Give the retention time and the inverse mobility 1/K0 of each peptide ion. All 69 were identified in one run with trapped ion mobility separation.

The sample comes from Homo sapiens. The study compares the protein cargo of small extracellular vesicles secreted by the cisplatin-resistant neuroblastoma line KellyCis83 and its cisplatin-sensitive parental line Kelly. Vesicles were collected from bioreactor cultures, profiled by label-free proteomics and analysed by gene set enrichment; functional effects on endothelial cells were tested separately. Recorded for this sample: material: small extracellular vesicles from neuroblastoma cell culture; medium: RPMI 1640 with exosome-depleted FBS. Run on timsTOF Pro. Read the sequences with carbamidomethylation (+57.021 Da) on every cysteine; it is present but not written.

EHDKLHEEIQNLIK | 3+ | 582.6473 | 26.7 min | 0.836
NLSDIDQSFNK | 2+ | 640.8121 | 26.0 min | 0.923
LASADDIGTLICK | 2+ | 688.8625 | 34.5 min | 0.963
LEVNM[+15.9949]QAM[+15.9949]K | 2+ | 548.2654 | 10.5 min | 0.850
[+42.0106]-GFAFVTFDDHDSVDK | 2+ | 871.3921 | 41.0 min | 1.105
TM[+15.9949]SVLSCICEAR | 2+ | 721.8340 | 28.5 min | 0.975
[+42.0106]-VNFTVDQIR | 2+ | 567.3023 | 36.1 min | 0.879
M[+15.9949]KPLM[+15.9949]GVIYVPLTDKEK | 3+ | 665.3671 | 28.8 min | 0.965
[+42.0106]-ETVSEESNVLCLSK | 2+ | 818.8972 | 33.3 min | 1.043
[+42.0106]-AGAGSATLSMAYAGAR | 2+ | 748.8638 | 21.2 min | 1.051
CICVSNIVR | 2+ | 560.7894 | 26.3 min | 0.881
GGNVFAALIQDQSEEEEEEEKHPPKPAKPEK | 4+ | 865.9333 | 29.9 min | 0.926
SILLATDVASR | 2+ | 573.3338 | 29.9 min | 0.902
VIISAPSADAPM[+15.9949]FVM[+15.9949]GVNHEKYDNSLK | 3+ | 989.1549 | 32.5 min | 1.107
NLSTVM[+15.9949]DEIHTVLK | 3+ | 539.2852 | 36.0 min | 0.803
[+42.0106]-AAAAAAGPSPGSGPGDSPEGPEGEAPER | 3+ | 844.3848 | 25.5 min | 0.975
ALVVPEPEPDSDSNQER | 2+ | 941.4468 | 25.8 min | 1.081
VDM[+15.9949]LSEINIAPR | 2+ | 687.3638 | 31.7 min | 0.960
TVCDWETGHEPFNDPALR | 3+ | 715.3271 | 32.7 min | 0.858
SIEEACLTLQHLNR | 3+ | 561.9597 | 28.5 min | 0.828
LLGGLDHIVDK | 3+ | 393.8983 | 31.0 min | 0.748
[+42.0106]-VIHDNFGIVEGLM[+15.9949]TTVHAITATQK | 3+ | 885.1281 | 54.5 min | 1.083
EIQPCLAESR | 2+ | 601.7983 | 18.5 min | 0.916
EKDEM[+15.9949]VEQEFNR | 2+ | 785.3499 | 14.1 min | 0.996
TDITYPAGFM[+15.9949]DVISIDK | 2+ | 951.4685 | 44.7 min | 1.141
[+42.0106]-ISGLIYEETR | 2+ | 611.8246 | 37.5 min | 0.915
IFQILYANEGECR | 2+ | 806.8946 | 36.8 min | 1.043
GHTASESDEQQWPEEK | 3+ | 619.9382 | 12.9 min | 0.812
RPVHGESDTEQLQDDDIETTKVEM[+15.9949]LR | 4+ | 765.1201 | 22.8 min | 0.959
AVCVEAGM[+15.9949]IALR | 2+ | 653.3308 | 29.2 min | 0.933
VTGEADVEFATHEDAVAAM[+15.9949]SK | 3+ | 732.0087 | 25.4 min | 0.992
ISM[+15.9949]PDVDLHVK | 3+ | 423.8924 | 22.1 min | 0.724
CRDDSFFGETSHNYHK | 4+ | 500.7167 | 13.9 min | 0.769
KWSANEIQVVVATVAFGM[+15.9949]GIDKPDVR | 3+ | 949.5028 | 49.8 min | 1.166
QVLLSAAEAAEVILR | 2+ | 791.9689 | 52.2 min | 1.050
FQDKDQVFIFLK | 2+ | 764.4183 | 39.1 min | 1.058
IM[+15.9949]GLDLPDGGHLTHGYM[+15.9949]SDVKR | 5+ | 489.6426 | 26.1 min | 0.823
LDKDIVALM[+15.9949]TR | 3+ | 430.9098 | 22.4 min | 0.748
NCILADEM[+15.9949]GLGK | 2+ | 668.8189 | 25.0 min | 0.938
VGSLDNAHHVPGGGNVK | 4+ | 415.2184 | 11.3 min | 0.776
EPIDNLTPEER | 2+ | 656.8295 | 22.4 min | 0.927
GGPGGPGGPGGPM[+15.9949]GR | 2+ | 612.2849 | 9.8 min | 0.860
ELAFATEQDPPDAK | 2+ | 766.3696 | 25.3 min | 1.005
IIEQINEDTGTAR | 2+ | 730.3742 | 19.8 min | 0.977
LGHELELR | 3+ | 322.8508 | 16.5 min | 0.694
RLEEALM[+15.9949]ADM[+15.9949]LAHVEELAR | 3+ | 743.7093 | 34.0 min | 1.028
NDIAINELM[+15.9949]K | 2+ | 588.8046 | 24.4 min | 0.886
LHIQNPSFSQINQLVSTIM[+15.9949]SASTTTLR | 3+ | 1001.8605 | 55.3 min | 1.085
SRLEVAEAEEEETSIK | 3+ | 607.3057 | 22.8 min | 0.884
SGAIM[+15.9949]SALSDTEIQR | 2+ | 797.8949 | 27.4 min | 1.013
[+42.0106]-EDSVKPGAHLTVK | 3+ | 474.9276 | 14.8 min | 0.793
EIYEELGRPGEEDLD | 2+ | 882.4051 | 32.2 min | 1.073
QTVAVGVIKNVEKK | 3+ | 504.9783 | 19.1 min | 0.848
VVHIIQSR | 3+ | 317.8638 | 11.5 min | 0.689
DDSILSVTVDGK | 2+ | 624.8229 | 34.4 min | 0.908
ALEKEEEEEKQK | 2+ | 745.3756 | 7.7 min | 1.017
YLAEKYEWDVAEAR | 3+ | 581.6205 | 29.2 min | 0.838
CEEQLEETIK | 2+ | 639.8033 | 19.6 min | 0.941
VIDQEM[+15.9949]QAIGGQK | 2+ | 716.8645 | 14.9 min | 0.959
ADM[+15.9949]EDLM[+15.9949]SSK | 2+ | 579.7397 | 9.9 min | 0.879
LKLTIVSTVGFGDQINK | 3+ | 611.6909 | 39.3 min | 0.835
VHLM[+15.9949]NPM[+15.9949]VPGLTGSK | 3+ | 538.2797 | 24.9 min | 0.756
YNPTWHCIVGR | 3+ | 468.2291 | 23.9 min | 0.778
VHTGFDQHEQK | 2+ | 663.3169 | 9.0 min | 0.954
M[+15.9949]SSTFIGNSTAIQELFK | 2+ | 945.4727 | 47.8 min | 1.147
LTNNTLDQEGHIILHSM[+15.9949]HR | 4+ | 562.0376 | 21.2 min | 0.818
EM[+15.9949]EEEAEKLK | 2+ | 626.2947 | 9.7 min | 0.921
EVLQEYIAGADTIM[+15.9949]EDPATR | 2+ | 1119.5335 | 39.1 min | 1.208
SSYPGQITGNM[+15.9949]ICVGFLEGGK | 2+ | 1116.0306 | 41.5 min | 1.214